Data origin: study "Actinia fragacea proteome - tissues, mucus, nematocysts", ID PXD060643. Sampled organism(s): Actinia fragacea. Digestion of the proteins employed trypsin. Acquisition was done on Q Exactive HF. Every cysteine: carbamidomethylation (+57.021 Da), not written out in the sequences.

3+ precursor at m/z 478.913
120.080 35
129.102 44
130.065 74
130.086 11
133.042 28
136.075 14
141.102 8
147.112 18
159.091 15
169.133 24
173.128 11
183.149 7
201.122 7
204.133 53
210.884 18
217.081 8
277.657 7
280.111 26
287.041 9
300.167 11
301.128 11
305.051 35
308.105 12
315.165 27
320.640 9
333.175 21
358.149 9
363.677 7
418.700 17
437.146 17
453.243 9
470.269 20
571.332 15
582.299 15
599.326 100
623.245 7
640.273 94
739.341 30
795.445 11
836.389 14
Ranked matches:
#1 KLNWGPVCFEGK, confident
Mods: only the fixed ones; Elemental formula: C66H99N17O17S; Monoisotopic mass: 1433.7126 Da; Matched intensity: 71%; Bond coverage: 6 of 11; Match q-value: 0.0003; Protein match: Uncharacterized protein LOC116302086 (LOC116302086, A0A6P8IJR2); Position in protein: 32-43; Residues the ladder does not order: K1-G5, C8-F9
Matched peaks:
120.080 35 imm(F)
129.102 44 y1-18
130.065 74 unassigned
130.086 11 y1-17
133.042 28 imm(C(cam))
136.075 14 unassigned
141.102 8 unassigned
147.112 18 y1
159.091 15 imm(W)
169.133 24 unassigned
173.128 11 unassigned
183.149 7 unassigned
201.122 7 unassigned
204.133 53 y2
210.884 18 unassigned
217.081 8 unassigned
277.657 7 unassigned
280.111 26 int(CF-28)
287.041 9 unassigned
300.167 11 b5^2
301.128 11 int(NW)
305.051 35 unassigned
308.105 12 int(CF)
315.165 27 y3-18
320.640 9 y5^2
333.175 21 y3
358.149 9 int(NWG)
363.677 7 unassigned
418.700 17 y7^2
437.146 17 int(CFE)
453.243 9 unassigned
470.269 20 unassigned
571.332 15 a5
582.299 15 b5-17
599.326 100 b5
623.245 7 y5-17
640.273 94 y5
739.341 30 y6
795.445 11 b7
836.389 14 y7